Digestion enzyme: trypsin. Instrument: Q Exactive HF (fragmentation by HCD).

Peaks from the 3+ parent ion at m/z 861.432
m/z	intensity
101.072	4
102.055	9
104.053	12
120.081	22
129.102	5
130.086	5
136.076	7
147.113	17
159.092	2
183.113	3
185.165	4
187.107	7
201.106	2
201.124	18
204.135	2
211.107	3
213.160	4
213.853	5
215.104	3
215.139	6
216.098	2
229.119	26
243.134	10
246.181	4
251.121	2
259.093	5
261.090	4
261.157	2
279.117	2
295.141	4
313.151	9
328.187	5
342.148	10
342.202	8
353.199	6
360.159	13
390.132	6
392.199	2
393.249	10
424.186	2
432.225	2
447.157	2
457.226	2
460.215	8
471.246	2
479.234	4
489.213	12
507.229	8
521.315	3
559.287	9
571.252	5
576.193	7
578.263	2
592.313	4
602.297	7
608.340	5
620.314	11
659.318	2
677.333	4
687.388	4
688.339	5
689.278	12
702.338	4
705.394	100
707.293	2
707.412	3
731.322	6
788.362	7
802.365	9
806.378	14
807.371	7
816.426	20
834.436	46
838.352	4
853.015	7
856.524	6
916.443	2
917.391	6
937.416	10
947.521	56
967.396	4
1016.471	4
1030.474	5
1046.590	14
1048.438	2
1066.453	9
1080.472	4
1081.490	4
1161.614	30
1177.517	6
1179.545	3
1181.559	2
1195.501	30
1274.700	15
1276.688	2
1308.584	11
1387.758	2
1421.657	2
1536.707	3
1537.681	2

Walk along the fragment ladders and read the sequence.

In neutral form, the 3+ precursor at m/z 861.432 has a mass of 2581.274 Da.

y ions: C-terminus first, starting mass water plus a proton (19.018):
y1 147.113: +128.095 = K
y2 246.181: +99.068 = V
y3 393.249: +147.068 = F
y5 608.340: +215.091 = possibly N + T, or Q + S
y6 705.394: +97.054 = P
y7 834.436: +129.042 = E
y8 947.521: +113.085 = L/I
y9 1046.590: +99.069 = V
y10 1161.614: +115.024 = D
y11 1274.700: +113.086 = L/I
Step from the last y ion to MH+: 1307.58 = a gap (residues unknown)

For the b series, read from the N-terminus and start from a proton (1.007):
b2 229.119: +228.112 = possibly D + L/I, or E + V, or M + P
b3 360.159: +131.040 = M
b4 507.229: +147.070 = F
b5 620.314: +113.085 = L/I
b6 677.333: +57.019 = G
b7 806.378: +129.045 = E
b8 937.416: +131.038 = M
b9 1066.453: +129.037 = E
b10 1195.501: +129.048 = E
b11 1308.584: +113.083 = L/I
b12 1421.657: +113.073 = L/I

Reading, N- to C-terminus: [228.112 Da]MFLGEMEELLDVLEP[215.091 Da]FVK (unresolved stretches are given as masses). Leu and Ile weigh the same, so both are written L.

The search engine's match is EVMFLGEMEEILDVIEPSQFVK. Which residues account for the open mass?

228.112 Da is EV, whose residues add up to 228.111.
215.091 Da is SQ, whose residues add up to 215.091.
Calculated mass 2581.270 Da; observed 2581.274 Da.

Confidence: 99%
Peak assignments: 705.394 y6; 947.521 y8; 834.436 y7; 1161.614 y10; 1195.501 b10; 229.119 b2; 120.081 F immonium; 816.426 y7-H2O; 201.124 a2; 147.113 y1; 1274.700 y11; 806.378 b7; 1046.590 y9; 360.159 b3; 489.213 b4-H2O; 104.053 M immonium; 1308.584 b11; 620.314 b5; 342.148 b3-H2O; 393.249 y3; 243.134 internal EI; 937.416 b8; 102.055 a1; 1066.453 b9; 313.151 internal PSQ; 559.287 internal PSQFV; 507.229 b4; 342.202 internal ILD; 602.297 b5-H2O; 187.107 internal DV-CO; 788.362 b7-H2O; 390.132 internal EME; 353.199 y6²⁺; 215.139 internal EI-CO; 328.187 internal LDV; 259.093 internal EE; 129.102 y1-H2O; 130.086 y1-NH3; 608.340 y5; 295.141 internal PSQ-H2O; 261.090 internal EM; 592.313 a5; 687.388 y6-H2O; 185.165 internal VI-CO; 479.234 a4; 101.072 Q immonium; 677.333 b6; 246.181 y2; 213.160 internal VI; 211.107 b2-H2O; 1536.707 b13; 215.104 internal DV; 251.121 internal MF-CO; 261.157 y4²⁺; 392.199 internal MFL; 659.318 b6-H2O; 447.157 internal GEME; 216.098 internal SQ; 279.117 internal MF; 471.246 internal EILD; 1048.438 b9-H2O; 1421.657 b12